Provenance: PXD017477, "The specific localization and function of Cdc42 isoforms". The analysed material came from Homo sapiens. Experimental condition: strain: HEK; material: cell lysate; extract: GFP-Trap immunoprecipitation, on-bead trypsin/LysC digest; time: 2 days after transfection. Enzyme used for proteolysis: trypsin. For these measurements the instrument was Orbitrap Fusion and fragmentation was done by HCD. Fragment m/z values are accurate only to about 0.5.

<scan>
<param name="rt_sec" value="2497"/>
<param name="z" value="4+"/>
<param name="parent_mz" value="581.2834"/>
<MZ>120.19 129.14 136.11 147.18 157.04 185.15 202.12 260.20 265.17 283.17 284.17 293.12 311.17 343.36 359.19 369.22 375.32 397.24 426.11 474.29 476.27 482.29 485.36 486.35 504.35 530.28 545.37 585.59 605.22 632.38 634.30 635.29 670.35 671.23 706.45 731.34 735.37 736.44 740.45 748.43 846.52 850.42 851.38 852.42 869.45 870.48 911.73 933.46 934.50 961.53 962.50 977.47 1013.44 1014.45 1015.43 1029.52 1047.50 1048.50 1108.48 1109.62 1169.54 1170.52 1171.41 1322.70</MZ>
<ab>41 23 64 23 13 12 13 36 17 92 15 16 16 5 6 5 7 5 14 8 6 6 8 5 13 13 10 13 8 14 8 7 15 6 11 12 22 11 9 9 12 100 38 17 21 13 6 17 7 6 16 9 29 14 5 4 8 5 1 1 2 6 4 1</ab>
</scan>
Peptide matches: {"NSNGQELEKTLEESKEMDIK": "very high, 98%"}
Modifications: none
Monoisotopic mass: 2321.1057 Da
Mass error: -0.5 ppm
Intensity explained: 29%
Cleavages seen: 8 of 19
From protein: E3 ubiquitin-protein ligase HUWE1 (HUWE1, Q7Z6Z7)
Position in protein: 1694-1713
Species: Homo sapiens
Order not shown by the fragments: N1-S2, N3-Q5, E6-K9, T10-L11, S14-M17
Labelled peaks: [(129.14, "y1-H2O+"), (147.18, "y1+"), (185.15, "b2-NH3+"), (202.12, "b2+"), (260.20, "y2+"), (375.32, "y3+"), (850.42, "y7+"), (851.38, "y7+ isotope"), (911.73, "y15++"), (961.53, "y8-H2O+"), (962.50, "y8-NH3+"), (1108.48, "y9+"), (1109.62, "y9+ isotope"), (1322.70, "y11+")]